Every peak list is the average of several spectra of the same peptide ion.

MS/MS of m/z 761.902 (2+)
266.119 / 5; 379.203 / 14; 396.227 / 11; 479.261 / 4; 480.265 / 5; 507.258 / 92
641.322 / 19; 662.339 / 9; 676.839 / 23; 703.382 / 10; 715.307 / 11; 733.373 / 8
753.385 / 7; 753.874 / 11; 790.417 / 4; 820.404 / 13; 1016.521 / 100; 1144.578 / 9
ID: AVAHQPVSASIEASR
ID confidence: high
Alternative assignments: nothing close
Formula: C64H107N21O22
Matched intensity: 91%
Stretches of unproven order: A1-V2, P6-V7, S10-R15
Fragment assignments: 1016.521 -> y10; 507.258 -> b5; 676.839 -> y13^2+; 641.322 -> y12^2+; 379.203 -> b4; 820.404 -> y8; 753.874 -> precursor-17^2+ isotope; 703.382 -> b7; 1144.578 -> y11; 662.339 -> y6; 733.373 -> y7; 753.385 -> precursor-17^2+; 266.119 -> internal HQ; 479.261 -> a5

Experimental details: The sample analysed here came from Zea mays. For these spectra the fragmentation method was CID.